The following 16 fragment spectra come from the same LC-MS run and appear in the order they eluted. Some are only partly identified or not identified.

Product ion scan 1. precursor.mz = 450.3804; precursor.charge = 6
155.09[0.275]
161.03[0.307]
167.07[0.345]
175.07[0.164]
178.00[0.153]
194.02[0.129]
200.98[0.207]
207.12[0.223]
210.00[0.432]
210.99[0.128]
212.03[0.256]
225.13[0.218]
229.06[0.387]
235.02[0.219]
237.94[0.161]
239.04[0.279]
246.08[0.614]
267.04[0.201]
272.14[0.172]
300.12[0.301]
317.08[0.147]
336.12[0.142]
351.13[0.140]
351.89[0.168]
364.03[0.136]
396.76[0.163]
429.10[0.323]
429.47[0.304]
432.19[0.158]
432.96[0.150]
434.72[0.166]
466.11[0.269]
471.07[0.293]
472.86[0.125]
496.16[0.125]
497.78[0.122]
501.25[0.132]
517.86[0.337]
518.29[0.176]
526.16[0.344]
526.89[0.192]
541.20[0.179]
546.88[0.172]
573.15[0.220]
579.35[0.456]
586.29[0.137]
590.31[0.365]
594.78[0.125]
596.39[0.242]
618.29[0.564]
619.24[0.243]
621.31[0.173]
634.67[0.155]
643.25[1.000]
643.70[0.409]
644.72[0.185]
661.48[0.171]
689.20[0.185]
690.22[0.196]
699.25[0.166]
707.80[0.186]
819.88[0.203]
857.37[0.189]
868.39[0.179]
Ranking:
- C(+57.02)IC(+57.02)RPGFAPSHEPH(+57.02)HC(+57.02)TPARPR, 40%
- C(+57.02)IC(+57.02)RPGFAPSHEPHH(+57.02)C(+57.02)TPARPR, 30%
Marked peaks (first sequence): a2+ (246.08) | y14+++ or y5-NH3+ (579.35) | b4+ (590.31) | y7++ (429.47) | y5+ (596.39) | y13++ (819.88) | y7+ (857.37) | y11++ (707.80) | y14++ (868.39) | y2+ (272.14) | y1+ (175.07)

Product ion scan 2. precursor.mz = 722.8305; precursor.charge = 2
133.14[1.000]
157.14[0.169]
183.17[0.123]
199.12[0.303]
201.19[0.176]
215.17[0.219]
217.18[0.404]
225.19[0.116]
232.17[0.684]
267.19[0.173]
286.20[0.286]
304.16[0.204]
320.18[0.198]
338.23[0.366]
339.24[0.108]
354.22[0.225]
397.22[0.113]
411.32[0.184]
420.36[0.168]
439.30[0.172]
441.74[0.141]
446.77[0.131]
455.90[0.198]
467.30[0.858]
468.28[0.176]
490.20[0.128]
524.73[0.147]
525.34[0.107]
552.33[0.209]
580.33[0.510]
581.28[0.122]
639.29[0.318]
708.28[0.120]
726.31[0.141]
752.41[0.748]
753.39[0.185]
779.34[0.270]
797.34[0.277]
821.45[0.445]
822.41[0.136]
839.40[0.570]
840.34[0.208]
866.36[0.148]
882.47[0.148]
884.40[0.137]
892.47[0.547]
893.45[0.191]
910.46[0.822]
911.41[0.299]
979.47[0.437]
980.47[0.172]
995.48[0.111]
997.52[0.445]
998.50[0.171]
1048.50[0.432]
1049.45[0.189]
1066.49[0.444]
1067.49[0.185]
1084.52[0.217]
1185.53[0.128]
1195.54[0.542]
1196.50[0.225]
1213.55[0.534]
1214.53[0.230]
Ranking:
- ISHELD(+57.02)SASSEVN, 75%
Marked peaks: y1+ (133.14) | b4+ (467.30) | b8+ (910.46) | b6+ (752.41) | y2+ (232.17) | b7+ (839.40) | b8-H2O+ (892.47) | b11-H2O+ (1195.54) | b11+ (1213.55) | b5+ (580.33) | b7-H2O+ (821.45) | b9+ (997.52) | b10-H2O+ (1066.49) | b9-H2O+ (979.47) | b3+ (338.23) | b8+ M+1 (911.41) | b11+ M+1 (1214.53) | b11-H2O+ M+1 (1196.50) | y2-NH3+ (215.17) | b10+ (1084.52) | a5+ (552.33) | b7+ M+1 (840.34) | b8++ (455.90) | b3-H2O+ (320.18) | b8-H2O+ M+1 (893.45) | b6+ M+1 (753.39) | b10-H2O+ M+1 (1067.49) | b4+ M+1 (468.28) | b2+ (201.19) | b9-H2O+ M+1 (980.47) | a4+ (439.30) | b9+ M+1 (998.50) | b7++ (420.36) | a8+ (882.47) | b7-H2O+ M+1 (822.41) | a11+ (1185.53) | b2-H2O+ (183.17) | b5+ M+1 (581.28)

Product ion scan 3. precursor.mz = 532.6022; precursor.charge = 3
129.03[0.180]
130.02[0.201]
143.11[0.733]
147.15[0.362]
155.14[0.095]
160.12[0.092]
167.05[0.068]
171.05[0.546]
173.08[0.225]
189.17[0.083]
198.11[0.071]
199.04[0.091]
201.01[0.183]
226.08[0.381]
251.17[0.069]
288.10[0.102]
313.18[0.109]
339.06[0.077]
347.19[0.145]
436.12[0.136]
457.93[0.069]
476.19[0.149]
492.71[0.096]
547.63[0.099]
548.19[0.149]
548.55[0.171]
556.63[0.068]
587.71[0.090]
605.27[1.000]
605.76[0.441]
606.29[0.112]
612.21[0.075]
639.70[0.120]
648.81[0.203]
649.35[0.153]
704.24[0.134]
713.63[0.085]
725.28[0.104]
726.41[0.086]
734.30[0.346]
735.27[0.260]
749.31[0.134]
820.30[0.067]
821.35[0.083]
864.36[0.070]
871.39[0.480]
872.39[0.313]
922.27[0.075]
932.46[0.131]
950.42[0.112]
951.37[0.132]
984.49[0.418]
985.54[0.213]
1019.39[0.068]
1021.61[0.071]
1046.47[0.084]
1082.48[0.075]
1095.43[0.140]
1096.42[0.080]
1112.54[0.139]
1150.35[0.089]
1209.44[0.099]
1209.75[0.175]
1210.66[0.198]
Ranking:
- VAESPQLHEEESLK, 99%
Peptide ends: one end was not made by the enzyme
Marked peaks: y5+ (605.27) | a2+ (143.11) | b2+ (171.05) | y7+ (871.39) | y10++ (605.76) | y8+ (984.49) | y1+ (147.15) | y6+ (734.30) | y7+ M+1 (872.39) | y8+ M+1 (985.54) | y11++ (648.81) | y1-NH3+ (130.02) | y1-H2O+ (129.03) | y4+ (476.19) | y3+ (347.19) | y9+ (1112.54) | y7++ (436.12) | y13++ (749.31) | b7+ or b13++ (725.28) | y10+ (1209.44) | y8++ (492.71) | y12++ (713.63) | b6+ (612.21) | y9++ (556.63)

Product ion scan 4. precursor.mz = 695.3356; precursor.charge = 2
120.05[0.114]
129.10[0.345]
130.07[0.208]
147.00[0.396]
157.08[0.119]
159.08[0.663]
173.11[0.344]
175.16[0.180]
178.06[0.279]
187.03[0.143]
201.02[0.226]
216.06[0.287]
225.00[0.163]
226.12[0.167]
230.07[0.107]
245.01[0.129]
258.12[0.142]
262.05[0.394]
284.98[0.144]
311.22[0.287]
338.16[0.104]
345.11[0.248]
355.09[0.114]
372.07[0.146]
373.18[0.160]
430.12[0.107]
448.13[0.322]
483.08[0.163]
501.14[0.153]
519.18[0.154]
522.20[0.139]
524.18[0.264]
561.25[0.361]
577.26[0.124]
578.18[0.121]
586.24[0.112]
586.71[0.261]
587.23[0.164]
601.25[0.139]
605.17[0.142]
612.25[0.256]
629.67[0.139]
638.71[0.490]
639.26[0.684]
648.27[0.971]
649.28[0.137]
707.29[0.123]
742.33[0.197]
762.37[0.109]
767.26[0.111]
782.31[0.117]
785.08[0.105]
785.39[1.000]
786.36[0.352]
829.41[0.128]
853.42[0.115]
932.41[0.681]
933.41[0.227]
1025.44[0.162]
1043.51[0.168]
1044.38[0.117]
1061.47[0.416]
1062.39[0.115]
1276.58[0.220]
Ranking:
- LSQEFHSLE(+57.02)DK, 75%
Marked peaks: y6+ (785.39) | y5+ (648.27) | y10++ (639.26) | y7+ (932.41) | y8+ (1061.47) | y1+ (147.00) | y2+ (262.05) | y4+ (561.25) | y6+ M+1 (786.36) | y1-H2O+ (129.10) | a2+ (173.11) | y3+ (448.13) | b3-H2O+ (311.22) | y7+ M+1 (933.41) | b2+ (201.02) | y10+ (1276.58) | b6+ (742.33) | b5-H2O+ (587.23) | b5+ (605.17) | y5+ M+1 (649.28) | b7+ (829.41) | a5+ (577.26) | y8+ M+1 (1062.39) | immonium F (120.05) | y3-H2O+ or a4+ (430.12)

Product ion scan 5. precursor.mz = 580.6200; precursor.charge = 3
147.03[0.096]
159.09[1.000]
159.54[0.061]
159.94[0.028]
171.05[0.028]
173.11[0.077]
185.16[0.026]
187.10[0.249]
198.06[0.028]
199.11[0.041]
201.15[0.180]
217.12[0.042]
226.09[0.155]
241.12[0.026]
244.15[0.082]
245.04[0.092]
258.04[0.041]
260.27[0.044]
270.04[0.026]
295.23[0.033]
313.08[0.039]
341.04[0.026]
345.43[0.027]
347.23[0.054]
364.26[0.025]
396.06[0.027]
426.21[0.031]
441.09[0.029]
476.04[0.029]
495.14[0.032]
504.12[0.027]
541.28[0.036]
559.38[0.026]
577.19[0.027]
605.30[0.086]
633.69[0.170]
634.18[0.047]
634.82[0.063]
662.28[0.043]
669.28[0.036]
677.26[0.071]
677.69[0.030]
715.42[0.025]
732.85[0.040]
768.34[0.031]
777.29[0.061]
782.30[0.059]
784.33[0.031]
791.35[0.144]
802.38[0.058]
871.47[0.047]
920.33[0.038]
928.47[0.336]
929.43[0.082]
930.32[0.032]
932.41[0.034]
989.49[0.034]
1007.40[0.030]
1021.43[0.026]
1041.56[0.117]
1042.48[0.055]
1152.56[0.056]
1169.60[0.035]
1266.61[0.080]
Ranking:
- SVAESPQLHE(+57.02)EESLK, 35%
- SVAESPQLHEE(+57.02)ESLK, 30%
- SVAESPQLHEEE(+57.02)SLK, 5%
Marked peaks (first sequence): a2+ (159.09) | y7+ (928.47) | b2+ (187.10) | y10++ (633.69) | y6+ (791.35) | y8+ (1041.56) | y1+ (147.03) | y5+ (605.30) | y7+ M+1 (929.43) | y10+ (1266.61) | y11++ (677.26) | y13++ (777.29) | y9-NH3+ (1152.56) | y8+ M+1 (1042.48) | y3+ (347.23) | y2+ (260.27) | b3+ (258.04) | y9+ (1169.60) | b9-NH3+ (932.41)

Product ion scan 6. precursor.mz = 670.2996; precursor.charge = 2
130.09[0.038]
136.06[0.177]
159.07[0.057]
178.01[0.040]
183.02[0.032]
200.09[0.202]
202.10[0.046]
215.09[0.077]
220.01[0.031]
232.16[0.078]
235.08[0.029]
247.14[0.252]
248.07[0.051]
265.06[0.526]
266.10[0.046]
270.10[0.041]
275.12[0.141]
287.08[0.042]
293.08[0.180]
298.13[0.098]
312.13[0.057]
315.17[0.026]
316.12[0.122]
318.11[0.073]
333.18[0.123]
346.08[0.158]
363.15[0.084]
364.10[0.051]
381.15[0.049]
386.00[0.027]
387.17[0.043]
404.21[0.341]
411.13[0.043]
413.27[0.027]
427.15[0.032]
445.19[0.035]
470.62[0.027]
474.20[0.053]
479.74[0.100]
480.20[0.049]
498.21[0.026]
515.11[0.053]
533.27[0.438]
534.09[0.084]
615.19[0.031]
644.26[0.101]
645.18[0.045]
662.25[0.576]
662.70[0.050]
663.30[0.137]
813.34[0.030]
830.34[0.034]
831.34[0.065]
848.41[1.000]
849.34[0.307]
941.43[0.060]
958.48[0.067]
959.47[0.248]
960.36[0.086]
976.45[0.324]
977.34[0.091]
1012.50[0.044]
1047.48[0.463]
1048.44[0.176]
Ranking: unknown

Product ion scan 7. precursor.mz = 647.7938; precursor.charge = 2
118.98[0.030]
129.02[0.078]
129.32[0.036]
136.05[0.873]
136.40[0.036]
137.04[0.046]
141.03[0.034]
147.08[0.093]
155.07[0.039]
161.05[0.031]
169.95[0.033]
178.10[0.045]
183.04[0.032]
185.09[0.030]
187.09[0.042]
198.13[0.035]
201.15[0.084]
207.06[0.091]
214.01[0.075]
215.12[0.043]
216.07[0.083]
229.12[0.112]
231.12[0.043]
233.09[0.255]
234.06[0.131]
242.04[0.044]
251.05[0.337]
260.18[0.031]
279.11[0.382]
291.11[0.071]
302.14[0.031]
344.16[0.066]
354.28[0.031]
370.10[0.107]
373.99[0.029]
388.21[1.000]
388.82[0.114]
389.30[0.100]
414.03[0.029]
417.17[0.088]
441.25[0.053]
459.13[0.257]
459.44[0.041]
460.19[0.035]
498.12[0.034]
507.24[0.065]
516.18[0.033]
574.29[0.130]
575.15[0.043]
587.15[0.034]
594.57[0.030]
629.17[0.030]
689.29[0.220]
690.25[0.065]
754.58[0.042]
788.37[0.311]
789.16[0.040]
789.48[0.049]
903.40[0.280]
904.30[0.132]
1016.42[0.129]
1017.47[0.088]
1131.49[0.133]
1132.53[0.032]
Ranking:
- YDLDVDDAPGSK, 99%
Peptide ends: one end was not made by the enzyme
Marked peaks: y4+ (388.21) | b2+ (279.11) | a2+ (251.05) | y8+ (788.37) | y9+ (903.40) | y5+ (459.13) | y7+ (689.29) | y11+ (1131.49) | y9+ M+1 (904.30) | y6+ (574.29) | y10+ (1016.42) | y4-H2O+ (370.10) | y1+ (147.08) | y10+ M+1 (1017.47) | y2-H2O+ (216.07) | y1-H2O+ (129.02) | y3+ (291.11) | y7+ M+1 (690.25) | b4+ (507.24) | y5-H2O+ (441.25) | y6+ M+1 (575.15) | y11+ M+1 (1132.53)

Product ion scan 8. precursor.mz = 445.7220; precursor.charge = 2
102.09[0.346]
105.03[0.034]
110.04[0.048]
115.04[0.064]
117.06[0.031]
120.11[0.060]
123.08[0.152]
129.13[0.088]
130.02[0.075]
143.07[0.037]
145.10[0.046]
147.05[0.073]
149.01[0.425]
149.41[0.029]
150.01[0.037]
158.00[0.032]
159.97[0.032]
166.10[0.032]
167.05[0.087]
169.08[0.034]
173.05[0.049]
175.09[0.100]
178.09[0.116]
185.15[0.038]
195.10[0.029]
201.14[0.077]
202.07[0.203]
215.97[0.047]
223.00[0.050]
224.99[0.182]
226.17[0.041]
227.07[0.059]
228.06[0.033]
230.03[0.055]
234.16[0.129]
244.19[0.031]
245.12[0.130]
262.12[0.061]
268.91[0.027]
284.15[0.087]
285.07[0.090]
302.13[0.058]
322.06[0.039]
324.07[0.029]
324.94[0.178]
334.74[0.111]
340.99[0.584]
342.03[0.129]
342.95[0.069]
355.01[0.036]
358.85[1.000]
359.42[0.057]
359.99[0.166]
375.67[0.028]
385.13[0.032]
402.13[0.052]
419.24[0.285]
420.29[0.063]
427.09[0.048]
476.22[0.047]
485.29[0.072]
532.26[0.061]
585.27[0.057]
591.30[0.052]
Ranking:
- EGGDIPFR, 98%
Peptide ends: one end was not made by the enzyme
Marked peaks: b4+ (358.85) | b4-H2O+ (340.99) | a1+ (102.09) | y3+ (419.24) | y1+ (175.09) | y3+ M+1 (420.29) | y4+ (532.26) | immonium F (120.11) | y2+ (322.06) | b2-H2O+ (169.08) | b3+ (244.19)

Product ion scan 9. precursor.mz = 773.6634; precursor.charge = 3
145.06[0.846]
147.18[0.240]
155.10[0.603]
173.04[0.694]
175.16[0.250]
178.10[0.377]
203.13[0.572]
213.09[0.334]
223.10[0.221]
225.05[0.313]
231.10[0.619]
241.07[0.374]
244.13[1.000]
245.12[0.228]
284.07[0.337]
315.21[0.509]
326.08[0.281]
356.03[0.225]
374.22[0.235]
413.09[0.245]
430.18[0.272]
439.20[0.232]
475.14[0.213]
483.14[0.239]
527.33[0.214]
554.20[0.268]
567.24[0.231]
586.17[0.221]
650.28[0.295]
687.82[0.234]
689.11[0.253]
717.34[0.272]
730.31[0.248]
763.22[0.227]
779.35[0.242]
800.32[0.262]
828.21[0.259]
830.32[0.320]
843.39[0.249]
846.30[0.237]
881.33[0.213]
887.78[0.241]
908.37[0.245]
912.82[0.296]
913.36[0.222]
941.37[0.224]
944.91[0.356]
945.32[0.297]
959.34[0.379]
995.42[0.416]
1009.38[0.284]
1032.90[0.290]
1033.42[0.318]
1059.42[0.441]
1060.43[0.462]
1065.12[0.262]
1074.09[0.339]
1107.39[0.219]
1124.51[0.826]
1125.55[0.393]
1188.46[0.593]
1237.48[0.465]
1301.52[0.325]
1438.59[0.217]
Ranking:
- ATEEDFTSHIESEEM(+15.99)HDAPK, 99%
Peptide ends: one end was not made by the enzyme
Marked peaks: y2+ (244.13) | a2+ (145.06) | y19++ (1124.51) | b2+ (173.04) | b2-H2O+ (155.10) | y10+ (1188.46) | y3+ (315.21) | y9+ (1059.42) | y16++ (944.91) | y18++ (1074.09) | b3-H2O+ or y5++ (284.07) | y11+ (1301.52) | y17++ (1009.38) | y4+ (430.18) | y18-H2O++ (1065.12) | y7+ (843.39) | b4-H2O+ or y4-NH3+ (413.09) | y15++ (887.78) | y1+ (147.18) | y5+ (567.24) | y13++ (763.22) | y12+ (1438.59) | b8+ (881.33)

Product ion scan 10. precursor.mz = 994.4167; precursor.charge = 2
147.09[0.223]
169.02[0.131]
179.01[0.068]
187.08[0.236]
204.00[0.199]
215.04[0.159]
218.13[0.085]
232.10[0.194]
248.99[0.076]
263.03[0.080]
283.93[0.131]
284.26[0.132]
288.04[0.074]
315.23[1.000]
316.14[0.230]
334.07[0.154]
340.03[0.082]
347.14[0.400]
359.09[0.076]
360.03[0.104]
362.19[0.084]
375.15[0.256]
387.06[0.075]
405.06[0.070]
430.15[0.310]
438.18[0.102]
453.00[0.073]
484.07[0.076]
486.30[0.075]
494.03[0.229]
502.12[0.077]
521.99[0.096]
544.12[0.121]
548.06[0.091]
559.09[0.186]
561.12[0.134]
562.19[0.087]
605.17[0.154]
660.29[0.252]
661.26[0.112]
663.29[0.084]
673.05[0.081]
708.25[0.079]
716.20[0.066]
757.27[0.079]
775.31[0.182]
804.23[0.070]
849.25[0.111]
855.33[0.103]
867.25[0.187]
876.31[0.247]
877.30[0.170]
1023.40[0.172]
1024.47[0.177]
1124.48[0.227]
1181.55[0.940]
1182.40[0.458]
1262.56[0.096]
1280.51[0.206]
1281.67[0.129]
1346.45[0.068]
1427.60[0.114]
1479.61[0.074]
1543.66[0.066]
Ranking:
- DVC(+57.02)ADM(+15.99)VGTFTDTEDPAK, 99%
Peptide ends: one end was not made by the enzyme
Marked peaks: y3+ (315.23) | y11+ (1181.55) | y11+ M+1 (1182.40) | a3+ (347.14) | y4+ (430.15) | b3+ (375.15) | y6+ (660.29) | y8+ (876.31) | a2+ (187.08) | y10+ (1124.48) | y1+ (147.09) | y12+ (1280.51) | y5+ (559.09) | y7+ (775.31) | y9+ (1023.40) | y8+ M+1 (877.30) | b2+ (215.04) | b5+ (561.12) | y12+ M+1 (1281.67) | b5-NH3+ (544.12) | y13+ (1427.60) | y6+ M+1 (661.26) | y12-H2O+ (1262.56) | y2+ (218.13) | y7-H2O+ (757.27) | b6+ (708.25)

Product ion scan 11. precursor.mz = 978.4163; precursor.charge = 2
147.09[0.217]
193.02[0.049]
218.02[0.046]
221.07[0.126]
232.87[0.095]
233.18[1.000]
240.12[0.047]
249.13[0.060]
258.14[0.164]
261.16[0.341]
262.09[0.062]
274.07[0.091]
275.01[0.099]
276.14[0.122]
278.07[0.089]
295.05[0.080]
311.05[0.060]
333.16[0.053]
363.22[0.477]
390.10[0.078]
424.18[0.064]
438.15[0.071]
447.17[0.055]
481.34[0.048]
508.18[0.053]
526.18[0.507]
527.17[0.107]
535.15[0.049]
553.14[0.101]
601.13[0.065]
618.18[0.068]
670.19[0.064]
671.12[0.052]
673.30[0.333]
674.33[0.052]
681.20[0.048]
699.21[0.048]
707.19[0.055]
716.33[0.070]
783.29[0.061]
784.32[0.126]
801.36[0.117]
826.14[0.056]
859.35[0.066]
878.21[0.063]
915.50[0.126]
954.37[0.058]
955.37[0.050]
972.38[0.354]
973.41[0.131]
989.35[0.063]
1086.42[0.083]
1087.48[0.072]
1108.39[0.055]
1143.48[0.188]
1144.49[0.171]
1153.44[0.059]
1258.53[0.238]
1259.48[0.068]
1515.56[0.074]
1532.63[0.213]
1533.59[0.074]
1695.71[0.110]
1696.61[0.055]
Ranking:
- FIYGGC(+57.02)NGN(+0.98)GNQFYSEK, 60%
- FIYGGC(+57.02)N(+0.98)GNGNQFYSEK, 35%
Marked peaks (first sequence): a2+ (233.18) | y4+ (526.18) | y3+ (363.22) | y8+ (972.38) | b2+ (261.16) | y5+ (673.30) | y11+ (1258.53) | y1+ (147.09) | y14+ (1532.63) | y10+ (1144.49) | y2-H2O+ (258.14) | y8+ M+1 (973.41) | a7+ or y6-NH3+ (784.32) | y7+ (915.50) | y2+ (276.14) | y6+ (801.36) | y15+ (1695.71) | y4+ M+1 (527.17) | y14-NH3+ (1515.56) | y14+ M+1 (1533.59) | y11+ M+1 (1259.48) | a6+ (670.19) | b3+ (424.18) | y6-H2O+ (783.29) | y8-H2O+ (954.37) | y15+ M+1 (1696.61) | y4-H2O+ (508.18) | y5+ M+1 (674.33) | b4+ (481.34)

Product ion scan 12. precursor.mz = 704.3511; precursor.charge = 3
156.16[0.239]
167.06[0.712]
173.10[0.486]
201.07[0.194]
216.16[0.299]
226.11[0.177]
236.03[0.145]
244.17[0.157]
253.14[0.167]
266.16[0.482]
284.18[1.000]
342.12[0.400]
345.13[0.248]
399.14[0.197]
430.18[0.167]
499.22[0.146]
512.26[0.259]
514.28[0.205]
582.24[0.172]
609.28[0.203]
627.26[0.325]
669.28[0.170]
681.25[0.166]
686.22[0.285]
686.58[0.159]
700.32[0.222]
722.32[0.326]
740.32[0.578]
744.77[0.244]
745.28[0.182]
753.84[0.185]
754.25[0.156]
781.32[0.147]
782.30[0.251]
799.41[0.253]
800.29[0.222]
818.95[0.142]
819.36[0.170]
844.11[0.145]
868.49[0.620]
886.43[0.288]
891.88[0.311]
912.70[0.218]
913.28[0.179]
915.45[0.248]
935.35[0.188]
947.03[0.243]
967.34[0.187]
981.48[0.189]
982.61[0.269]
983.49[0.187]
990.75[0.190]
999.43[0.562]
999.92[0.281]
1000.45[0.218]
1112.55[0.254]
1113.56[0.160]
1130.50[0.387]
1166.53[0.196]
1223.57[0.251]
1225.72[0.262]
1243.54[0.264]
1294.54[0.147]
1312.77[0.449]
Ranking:
- LSQEFH(+57.02)SLEDKLDLDHK, 85%
- LSQE(+57.02)FHSLEDKLDLDHK, 5%
Marked peaks (first sequence): y2+ (284.18) | y7+ (868.49) | y6+ (740.32) | a2+ (173.10) | y2-H2O+ (266.16) | y11+ (1312.77) | y5+ (627.26) | y14++ (891.88) | b7+ (886.43) | b11++ (686.22) | y16++ (999.92) | b10+ (1243.54) | y10+ (1225.72) | y4+ (512.26) | y9+ (1112.55) | b6+ (799.41) | b6-NH3+ (782.30) | y15-H2O++ (947.03) | y5-H2O+ (609.28) | y3+ (399.14) | b2+ (201.07) | b8-H2O+ (981.48) | y12++ (753.84) | y9+ M+1 (1113.56) | b6-H2O+ (781.32)

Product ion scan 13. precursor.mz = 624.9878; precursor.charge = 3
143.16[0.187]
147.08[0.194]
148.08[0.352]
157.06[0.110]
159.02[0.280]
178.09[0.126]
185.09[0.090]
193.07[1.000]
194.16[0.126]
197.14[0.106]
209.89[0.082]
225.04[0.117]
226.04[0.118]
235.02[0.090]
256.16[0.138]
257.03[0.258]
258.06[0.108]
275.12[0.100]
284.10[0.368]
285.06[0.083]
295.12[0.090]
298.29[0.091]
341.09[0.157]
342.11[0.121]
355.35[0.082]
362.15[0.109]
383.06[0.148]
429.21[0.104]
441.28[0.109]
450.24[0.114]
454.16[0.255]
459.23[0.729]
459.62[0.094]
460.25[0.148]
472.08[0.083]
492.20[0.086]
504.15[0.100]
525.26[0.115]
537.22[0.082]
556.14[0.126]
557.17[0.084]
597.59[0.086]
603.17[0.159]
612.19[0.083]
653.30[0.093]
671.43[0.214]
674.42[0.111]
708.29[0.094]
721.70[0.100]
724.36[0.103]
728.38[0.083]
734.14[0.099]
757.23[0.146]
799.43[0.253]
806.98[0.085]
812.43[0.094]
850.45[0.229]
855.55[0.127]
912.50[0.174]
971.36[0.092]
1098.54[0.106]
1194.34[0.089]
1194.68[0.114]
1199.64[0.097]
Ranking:
- (+57.02)-YPDAVATWLKPDPSQK, 40%
- YPD(+57.02)AVATWLKPDPSQK, 35%
Marked peaks (first sequence): a1+ (193.07) | y4+ (459.23) | immonium W (159.02) | y7+ (799.43) | y6+ (671.43) | y1+ (147.08) | y8+ (912.50) | b5+ (603.17) | b6+ (674.42) | y3+ (362.15) | y9+ (1098.54) | b4+ (504.15) | y2+ (275.12) | y10+ (1199.64) | y6-H2O+ (653.30)

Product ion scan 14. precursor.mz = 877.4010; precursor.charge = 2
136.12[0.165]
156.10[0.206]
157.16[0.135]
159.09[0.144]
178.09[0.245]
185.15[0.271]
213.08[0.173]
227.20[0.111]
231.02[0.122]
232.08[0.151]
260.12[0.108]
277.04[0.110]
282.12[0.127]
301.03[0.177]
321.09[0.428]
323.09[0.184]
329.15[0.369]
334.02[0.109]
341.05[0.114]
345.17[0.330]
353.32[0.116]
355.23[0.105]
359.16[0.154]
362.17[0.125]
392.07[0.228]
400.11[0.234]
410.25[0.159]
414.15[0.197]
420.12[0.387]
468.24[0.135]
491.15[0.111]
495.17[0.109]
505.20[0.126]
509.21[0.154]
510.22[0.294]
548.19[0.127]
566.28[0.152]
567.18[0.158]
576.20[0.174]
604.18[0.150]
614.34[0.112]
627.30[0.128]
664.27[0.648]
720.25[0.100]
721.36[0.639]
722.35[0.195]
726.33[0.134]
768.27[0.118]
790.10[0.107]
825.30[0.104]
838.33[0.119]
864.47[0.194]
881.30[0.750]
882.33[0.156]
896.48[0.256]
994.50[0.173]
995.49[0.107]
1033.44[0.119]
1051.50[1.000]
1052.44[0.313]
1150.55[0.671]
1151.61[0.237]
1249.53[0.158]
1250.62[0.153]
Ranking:
- LAC(+57.02)C(+57.02)VVGLC(+57.02)GPGPWAH, 99%
Peptide ends: one end was not made by the enzyme
Marked peaks: y10+ (1051.50) | y8+ (881.30) | y11+ (1150.55) | y6+ (664.27) | y7+ (721.36) | b3+ (345.17) | y10+ M+1 (1052.44) | y4+ (510.22) | b2+ (185.15) | y11+ M+1 (1151.61) | y1+ (156.10) | y7+ M+1 (722.35) | a5+ or y11++ (576.20) | y9+ (994.50) | y12+ (1249.53) | y5+ (567.18) | y8+ M+1 (882.33) | y12+ M+1 (1250.62) | b5+ (604.18) | immonium W (159.09) | b4+ (505.20) | b9+ (1033.44) | y2+ (227.20) | y9+ M+1 (995.49)

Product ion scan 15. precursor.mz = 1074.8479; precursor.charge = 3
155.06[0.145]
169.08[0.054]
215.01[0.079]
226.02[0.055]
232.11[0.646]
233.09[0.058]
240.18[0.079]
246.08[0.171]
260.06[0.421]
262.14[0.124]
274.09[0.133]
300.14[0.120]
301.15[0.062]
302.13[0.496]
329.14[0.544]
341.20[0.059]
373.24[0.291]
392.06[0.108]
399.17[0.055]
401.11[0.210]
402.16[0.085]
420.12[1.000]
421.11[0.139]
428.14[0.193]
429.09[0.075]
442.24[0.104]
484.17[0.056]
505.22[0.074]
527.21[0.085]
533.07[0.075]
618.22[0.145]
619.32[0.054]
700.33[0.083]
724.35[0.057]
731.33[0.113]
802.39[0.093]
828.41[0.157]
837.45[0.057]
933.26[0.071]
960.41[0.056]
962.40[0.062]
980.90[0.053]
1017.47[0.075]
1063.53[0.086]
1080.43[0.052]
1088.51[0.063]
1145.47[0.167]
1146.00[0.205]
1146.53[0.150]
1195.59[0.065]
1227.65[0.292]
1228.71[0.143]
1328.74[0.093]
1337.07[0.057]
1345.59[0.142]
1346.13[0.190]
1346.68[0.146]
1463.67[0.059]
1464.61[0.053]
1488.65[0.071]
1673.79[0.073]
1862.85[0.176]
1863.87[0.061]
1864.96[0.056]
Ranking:
- C(+57.02)VC(+57.02)LPGFVPSDKPNYC(+57.02)TPLNTALNLEKD, 99%
Peptide ends: one end was not made by the enzyme
Marked peaks: b3+ (420.12) | a2+ (232.11) | b2+ (260.06) | y11+ (1227.65) | y3-H2O+ (373.24) | y20++ (1146.00) | y24++ (1346.13) | y16+ (1862.85) | y5+ (618.22) | y11+ M+1 (1228.71) | b3+ M+1 (421.11) | y2+ (262.14) | y6+ (731.33) | a3+ (392.06) | y7+ (802.39) | y12+ (1328.74) | y9+ (1017.47) | b4+ (533.07) | a4+ (505.22) | b8+ (933.26) | y13+ (1488.65) | y21++ (1195.59) | y16+ M+1 (1863.87) | y5+ M+1 (619.32)

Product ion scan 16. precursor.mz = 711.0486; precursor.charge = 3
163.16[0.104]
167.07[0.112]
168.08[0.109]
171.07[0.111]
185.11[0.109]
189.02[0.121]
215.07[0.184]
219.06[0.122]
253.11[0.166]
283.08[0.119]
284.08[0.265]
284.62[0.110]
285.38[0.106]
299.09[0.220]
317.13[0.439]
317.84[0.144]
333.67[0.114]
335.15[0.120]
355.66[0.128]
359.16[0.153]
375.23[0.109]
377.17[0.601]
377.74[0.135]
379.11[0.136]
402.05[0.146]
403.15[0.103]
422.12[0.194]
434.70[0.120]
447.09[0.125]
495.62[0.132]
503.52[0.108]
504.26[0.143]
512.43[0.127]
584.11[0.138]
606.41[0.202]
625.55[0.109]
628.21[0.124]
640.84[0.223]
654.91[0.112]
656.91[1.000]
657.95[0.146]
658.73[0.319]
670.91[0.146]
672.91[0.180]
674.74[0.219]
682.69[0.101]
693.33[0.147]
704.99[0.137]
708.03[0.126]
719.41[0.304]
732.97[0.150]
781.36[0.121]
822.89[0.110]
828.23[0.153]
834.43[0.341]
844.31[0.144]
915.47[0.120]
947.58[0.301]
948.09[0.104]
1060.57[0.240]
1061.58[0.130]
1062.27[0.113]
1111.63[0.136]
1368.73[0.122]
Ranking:
- STIANYLNH(+57.02)LIDIGVAGFR, 90%
Marked peaks: y8+ (834.43) | y7+ (719.41) | y9+ (947.58) | b3-H2O+ (284.08) | y10+ (1060.57) | y6+ (606.41) | p-H2O+++ (704.99) | y3+ (379.11) | y10+ M+1 (1061.58) | y12+ (1368.73) | b2+ (189.02) | y16++ (915.47) | b2-H2O+ (171.07) | y14++ (822.89)

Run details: enzyme=trypsin. Peptides were fragmented with HCD. The fragment scans are low resolution (about ±0.5 m/z).